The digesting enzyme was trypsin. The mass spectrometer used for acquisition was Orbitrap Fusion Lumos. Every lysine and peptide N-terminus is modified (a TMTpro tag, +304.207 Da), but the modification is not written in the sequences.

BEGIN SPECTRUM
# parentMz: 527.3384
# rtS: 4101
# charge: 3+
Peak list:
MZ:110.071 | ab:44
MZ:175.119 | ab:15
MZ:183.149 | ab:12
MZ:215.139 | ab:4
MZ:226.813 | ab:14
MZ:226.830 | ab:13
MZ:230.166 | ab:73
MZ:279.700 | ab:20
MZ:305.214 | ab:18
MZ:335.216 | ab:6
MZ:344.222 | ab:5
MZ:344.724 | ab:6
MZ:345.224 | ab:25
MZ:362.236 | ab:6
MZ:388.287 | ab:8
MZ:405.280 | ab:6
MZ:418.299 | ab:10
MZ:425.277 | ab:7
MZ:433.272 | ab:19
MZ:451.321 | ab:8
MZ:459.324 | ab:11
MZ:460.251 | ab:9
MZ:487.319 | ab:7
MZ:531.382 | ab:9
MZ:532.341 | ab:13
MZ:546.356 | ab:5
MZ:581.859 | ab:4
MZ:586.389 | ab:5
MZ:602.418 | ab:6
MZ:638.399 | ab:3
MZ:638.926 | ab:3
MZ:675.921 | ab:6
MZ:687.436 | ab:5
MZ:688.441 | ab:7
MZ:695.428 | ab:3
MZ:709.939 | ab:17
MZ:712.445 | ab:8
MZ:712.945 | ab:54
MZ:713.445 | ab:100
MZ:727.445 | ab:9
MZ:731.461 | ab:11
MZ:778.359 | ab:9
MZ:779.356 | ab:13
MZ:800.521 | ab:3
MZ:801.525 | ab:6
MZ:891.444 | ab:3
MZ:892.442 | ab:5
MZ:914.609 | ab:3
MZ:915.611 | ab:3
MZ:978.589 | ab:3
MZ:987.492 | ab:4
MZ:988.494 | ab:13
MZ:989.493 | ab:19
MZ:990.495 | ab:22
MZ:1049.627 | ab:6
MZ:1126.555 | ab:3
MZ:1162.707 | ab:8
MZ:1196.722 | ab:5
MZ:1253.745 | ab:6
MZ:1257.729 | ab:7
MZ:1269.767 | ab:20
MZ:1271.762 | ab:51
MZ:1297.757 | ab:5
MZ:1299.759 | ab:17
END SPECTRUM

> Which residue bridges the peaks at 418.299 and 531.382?
The difference is 113.083, which corresponds to leucine or isoleucine (L/I), residue mass 113.084.

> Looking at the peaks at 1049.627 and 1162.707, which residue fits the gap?
Between the peaks lies a gap of 113.080, matching leucine or isoleucine (L/I), for which the residue mass is 113.084.

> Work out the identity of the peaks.
175.12 (y1 +R), 425.28 (y4++ +IKE), 978.59 (y5 +E), 1049.63 (y6 +A), 1162.71 (y7 +L), 581.86 (y7++), 418.30 (b1 +L), 531.38 (b2 +L), 602.42 (b3 +A), 731.46 (b4 +E), 638.93 (b6++ +IK), 713.45 (b4-H2O), 305.21 (tag ion)

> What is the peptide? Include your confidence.
LLAEIKER
Reliability: firm

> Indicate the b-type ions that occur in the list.
b1, b2, b3, b4 and b6.

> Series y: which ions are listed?
y1, y4, y5, y6 and y7.

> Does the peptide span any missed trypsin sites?
It contains 1, located after K6.